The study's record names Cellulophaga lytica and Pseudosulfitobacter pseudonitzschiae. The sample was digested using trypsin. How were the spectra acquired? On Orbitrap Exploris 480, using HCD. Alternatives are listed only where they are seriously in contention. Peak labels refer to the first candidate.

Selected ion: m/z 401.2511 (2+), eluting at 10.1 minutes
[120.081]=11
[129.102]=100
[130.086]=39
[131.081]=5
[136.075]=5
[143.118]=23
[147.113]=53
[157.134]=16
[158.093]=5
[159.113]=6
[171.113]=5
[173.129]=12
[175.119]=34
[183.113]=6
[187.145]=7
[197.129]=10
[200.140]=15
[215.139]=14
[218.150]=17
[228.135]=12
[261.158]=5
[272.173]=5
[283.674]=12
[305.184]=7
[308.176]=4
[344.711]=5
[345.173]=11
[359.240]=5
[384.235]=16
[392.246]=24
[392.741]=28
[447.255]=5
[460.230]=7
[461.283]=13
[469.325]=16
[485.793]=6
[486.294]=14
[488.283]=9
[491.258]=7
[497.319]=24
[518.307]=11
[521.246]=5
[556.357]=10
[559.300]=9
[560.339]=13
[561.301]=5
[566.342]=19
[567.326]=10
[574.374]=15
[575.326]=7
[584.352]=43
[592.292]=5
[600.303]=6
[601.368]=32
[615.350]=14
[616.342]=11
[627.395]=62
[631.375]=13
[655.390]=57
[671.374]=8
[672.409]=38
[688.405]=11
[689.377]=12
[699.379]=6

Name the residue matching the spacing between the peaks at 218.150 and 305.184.
The gap amounts to 87.034; the matching residue is serine (S) at residue mass 87.032.

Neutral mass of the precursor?
800.488 Da, obtained as 2 × (m/z − 1.00728).

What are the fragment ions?
y1 +K: 147.113
y2 +A: 218.150
y3 +S: 305.184
b3 +RLN: 384.235
b4 +L: 497.319
b5 +S: 584.352
b6 +A: 655.390
y1-H2O: 129.102
y1-NH3: 130.086
y2-H2O: 200.140
b5-H2O: 566.342
b5-NH3: 567.326
b5-H2O 2+: 283.674
a4: 469.325
a5: 556.357
a6: 627.395
p-H2O 2+: 392.246
p-NH3 2+: 392.741

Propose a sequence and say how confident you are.
RLNLSAK
Reliability: very likely

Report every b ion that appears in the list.
b3, b4, b5 and b6.

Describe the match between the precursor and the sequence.
Calculated m/z: 401.2507; error: +1.0 ppm.

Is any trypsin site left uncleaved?
The peptide has 1, after R1.

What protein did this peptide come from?
Branched-chain-amino-acid aminotransferase (Celly_0337, F0RHR3, Cellulophaga lytica), residues 97 to 103.